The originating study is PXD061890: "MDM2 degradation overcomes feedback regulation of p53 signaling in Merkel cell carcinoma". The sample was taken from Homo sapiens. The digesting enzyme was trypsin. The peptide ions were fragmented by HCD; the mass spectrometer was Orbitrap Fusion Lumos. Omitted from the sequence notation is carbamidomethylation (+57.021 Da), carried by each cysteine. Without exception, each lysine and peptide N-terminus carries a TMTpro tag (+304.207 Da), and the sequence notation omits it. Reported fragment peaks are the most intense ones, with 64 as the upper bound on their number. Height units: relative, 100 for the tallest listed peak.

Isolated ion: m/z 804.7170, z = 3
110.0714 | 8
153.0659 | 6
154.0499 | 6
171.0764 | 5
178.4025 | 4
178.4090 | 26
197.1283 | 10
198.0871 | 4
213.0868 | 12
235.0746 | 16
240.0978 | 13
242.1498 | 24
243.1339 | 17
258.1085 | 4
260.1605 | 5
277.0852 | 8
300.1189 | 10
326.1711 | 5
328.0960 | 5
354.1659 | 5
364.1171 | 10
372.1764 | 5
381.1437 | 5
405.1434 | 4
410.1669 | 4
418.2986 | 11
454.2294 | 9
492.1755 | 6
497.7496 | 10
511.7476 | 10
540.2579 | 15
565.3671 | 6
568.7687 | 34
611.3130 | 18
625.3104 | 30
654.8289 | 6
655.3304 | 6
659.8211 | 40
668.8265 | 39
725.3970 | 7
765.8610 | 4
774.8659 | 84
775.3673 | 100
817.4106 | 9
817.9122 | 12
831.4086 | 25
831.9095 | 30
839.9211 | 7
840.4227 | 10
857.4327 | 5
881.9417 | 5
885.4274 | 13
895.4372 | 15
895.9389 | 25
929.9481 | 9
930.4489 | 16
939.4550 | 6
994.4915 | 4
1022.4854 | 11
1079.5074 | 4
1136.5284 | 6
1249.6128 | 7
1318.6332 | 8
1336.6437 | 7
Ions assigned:
b11++ iso1 775.3673
b11++ 774.8659
b9-H2O++ 659.8211
b9++ 668.8265
b7++ 568.7687
b12++ iso1 831.9095
b8++ 625.3104
b13++ iso1 895.9389
b12++ 831.4086
y2-H2O+ 242.1498
y2-NH3+ 243.1339
b14-NH3++ 930.4489
int. SM(+15.99) 235.0746
b6++ 540.2579
b13++ 895.4372
b4+ 885.4274
int. EQ-H2O 240.0978
int. PD 213.0868
b1+ 418.2986
b5+ 1022.4854
int. SPD 300.1189
b5++ 511.7476
int. SM(+15.99)E 364.1171
int. PDLQ 454.2294
b14-H2O++ 929.9481
int. M(+15.99)E 277.0852
imm H 110.0714
b9-H2O+ 1318.6332
b8+ 1249.6128
b3+ 725.3970
b9+ 1336.6437
int. QSM(+15.99)E 492.1755
b2+ 565.3671
b7+ 1136.5284
int. PDL 326.1711
y3-NH3+ 372.1764
y2+ 260.1605
a4+ 857.4327
a5+ 994.4915
int. M(+15.99)EQ 405.1434
int. EQ 258.1085
b11-H2O++ 765.8610
b6+ 1079.5074
Best candidate: IFCCHGGLSPDLQSM(+15.99)EQI
ID confidence: confident
Mods: oxidation on M15
Theoretical neutral mass: 2411.1244 Da
Precursor mass error: +2.0 ppm
Intensity explained: 81%
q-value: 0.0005
Measured neutral mass: 2411.129 Da
Cleavage: one end was not made by the enzyme